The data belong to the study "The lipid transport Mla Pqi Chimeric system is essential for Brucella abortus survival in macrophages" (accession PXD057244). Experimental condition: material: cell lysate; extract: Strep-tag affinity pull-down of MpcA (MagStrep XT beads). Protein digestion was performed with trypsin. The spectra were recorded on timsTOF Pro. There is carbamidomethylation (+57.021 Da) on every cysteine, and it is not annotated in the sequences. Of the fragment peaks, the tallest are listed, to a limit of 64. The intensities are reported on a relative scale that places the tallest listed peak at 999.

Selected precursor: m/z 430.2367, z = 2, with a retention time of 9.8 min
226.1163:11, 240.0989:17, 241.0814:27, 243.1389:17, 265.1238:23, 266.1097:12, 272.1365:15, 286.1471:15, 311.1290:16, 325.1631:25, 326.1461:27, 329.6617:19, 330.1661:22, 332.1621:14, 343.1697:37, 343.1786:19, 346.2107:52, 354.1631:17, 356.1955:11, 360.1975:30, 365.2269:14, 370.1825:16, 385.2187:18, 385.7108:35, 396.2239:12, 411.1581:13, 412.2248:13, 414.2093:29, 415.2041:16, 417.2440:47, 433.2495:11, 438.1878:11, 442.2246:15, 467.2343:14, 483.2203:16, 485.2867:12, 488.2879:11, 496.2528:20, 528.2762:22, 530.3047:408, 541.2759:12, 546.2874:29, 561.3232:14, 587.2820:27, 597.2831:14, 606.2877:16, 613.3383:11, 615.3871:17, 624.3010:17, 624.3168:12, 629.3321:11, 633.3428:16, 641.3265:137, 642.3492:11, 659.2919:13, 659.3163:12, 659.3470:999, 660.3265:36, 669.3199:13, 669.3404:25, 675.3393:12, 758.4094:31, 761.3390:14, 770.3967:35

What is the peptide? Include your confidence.
TVEVAGQR - confident

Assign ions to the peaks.
330.17 (b(3)); 343.17 (y(3)-NH3); 356.20 (int. VAGQ); 360.20 (y(3)); 414.21 (y(4)-NH3); 530.30 (y(5)); 659.35 (y(6)); 758.41 (y(7))
Apparently also in the isolation window: AQLEAAGAK, charge 2, m/z 429.74; its peaks: 346.21 (y(4)); 417.24 (y(5)); 546.29 (y(6)); 641.33 (b(7))